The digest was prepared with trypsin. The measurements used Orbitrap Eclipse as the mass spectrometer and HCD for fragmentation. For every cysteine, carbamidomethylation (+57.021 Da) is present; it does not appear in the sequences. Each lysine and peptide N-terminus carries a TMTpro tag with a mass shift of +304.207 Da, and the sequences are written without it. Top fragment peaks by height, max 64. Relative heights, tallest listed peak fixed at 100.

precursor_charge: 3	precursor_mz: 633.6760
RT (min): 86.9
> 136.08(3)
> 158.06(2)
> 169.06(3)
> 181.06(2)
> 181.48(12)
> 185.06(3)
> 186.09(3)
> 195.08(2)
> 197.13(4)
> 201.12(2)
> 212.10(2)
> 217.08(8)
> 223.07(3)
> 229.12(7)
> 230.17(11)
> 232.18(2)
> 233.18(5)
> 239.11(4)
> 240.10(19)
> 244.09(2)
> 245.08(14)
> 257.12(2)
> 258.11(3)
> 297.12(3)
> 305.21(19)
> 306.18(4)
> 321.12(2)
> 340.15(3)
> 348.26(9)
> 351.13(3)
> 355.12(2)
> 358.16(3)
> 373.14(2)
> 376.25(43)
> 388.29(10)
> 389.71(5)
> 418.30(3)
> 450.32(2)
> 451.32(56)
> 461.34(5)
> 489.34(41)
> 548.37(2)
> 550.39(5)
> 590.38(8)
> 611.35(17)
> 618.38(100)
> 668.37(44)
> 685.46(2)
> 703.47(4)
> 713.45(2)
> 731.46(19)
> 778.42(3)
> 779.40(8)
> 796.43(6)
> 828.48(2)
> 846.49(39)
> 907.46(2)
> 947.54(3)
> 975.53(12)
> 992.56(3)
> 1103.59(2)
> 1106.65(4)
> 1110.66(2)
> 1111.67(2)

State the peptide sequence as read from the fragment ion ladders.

Precursor neutral mass is 1898.006 Da (m/z 633.6760, charge state 3+).

y series (read from the C-terminus; start 19.018, water plus a proton):
y1 451.32: +432.30 = K(+304.21)
y2 611.35: +160.03 = C(+57.02)
y3 668.37: +57.02 = G
y4 796.43: +128.06 = Q
End of the y ladder to MH+: 1102.58 = an unread stretch

From the N-terminus, the b series, with one proton (1.007) as its origin:
b1 376.25: +375.24 = A with the terminal +304.21
b2 489.34: +113.09 = L/I
b3 618.38: +129.04 = E
b4 731.46: +113.08 = L/I
b5 846.49: +115.03 = D
b6 975.53: +129.04 = E
b7 1103.59: +128.06 = Q

The spectrum matches AIEIDEQQGCK, whose calculated mass is 1898.006 Da. Caveat: nothing in these steps tells L from I.

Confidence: firm, 99%
Fragment annotation: 451.32 (y1), 611.35 (y2), 306.18 (y2^2), 668.37 (y3), 796.43 (y4), 376.25 (b1), 489.34 (b2), 618.38 (b3), 731.46 (b4), 846.49 (b5), 975.53 (b6), 1103.59 (b7), 778.42 (y4-18), 779.40 (y4-17), 907.46 (y5-17), 713.45 (b4-18), 828.48 (b5-18), 348.26 (a1), 461.34 (a2), 590.38 (a3), 703.47 (a4), 947.54 (a6), 186.09 (int. QG), 201.12 (int. ID-28), 217.08 (int. DE-28), 229.12 (int. ID), 240.10 (int. EQ-18), 245.08 (int. DE), 257.12 (int. QQ), 258.11 (int. EQ), 340.15 (int. EID-18), 355.12 (int. DEQ-18), 358.16 (int. EID), 373.14 (int. DEQ), 305.21 (whole tag)